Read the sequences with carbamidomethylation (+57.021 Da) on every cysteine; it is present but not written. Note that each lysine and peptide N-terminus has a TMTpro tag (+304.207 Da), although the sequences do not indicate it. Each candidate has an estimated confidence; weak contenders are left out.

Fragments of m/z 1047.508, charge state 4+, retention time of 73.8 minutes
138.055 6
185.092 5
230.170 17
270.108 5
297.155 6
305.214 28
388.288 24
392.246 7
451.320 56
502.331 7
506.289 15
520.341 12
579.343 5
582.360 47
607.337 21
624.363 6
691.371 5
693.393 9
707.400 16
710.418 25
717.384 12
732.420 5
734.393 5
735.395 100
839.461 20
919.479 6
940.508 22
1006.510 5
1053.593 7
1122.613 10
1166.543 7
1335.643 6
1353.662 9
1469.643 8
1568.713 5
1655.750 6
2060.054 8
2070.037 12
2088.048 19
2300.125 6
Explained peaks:
* 735.395 = b4+
* 451.320 = y1+
* 582.360 = y2+
* 305.214 = whole tag
* 710.418 = y3+
* 940.508 = y5+
* 607.337 = b3+
* 839.461 = y4+
* 2088.048 = b14+
* 707.400 = a4+
* 506.289 = b2+
* 717.384 = b4-H2O+
* 520.341 = int. SK
* 2070.037 = b14-H2O+
* 1122.613 = y7-H3PO4+
* 693.393 = y3-NH3+
* 1469.643 = b11+
* 2060.054 = a14+
* 502.331 = int. SK-H2O
* 1053.593 = y6+
* 392.246 = b1+
* 1166.543 = b8+
* 297.155 = int. PAQ
* 919.479 = b6+
* 2300.125 = b16+
* 1655.750 = b13+
* 185.092 = int. PS
* 1006.510 = b7+
* 579.343 = a3+
* 1568.713 = b12+
* 732.420 = int. SKPD
* 270.108 = int. PDG
Plausible peptides:
1. SNTQPSSCSSEVSKPDGAGEGPAQS[+79.9663]LTEQMK (99%)
PTMs: phosphorylation on S25 | Calculated monoisotopic mass: 4186.0017 Da | Protein match: Sequestosome-1 (Sqstm1, Q64337) | Taxon: Mus musculus | Measured neutral mass: 4186.003 Da

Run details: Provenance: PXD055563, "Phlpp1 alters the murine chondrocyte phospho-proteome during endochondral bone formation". The sample originates from Mus musculus. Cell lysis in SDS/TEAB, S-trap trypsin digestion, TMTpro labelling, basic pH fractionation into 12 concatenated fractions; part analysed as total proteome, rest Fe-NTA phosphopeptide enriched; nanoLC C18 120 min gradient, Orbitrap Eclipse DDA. Sample conditions: material: chondrocytes; extract: phosphopeptide enriched (Fe-NTA); fraction: 04. The sample was digested using trypsin.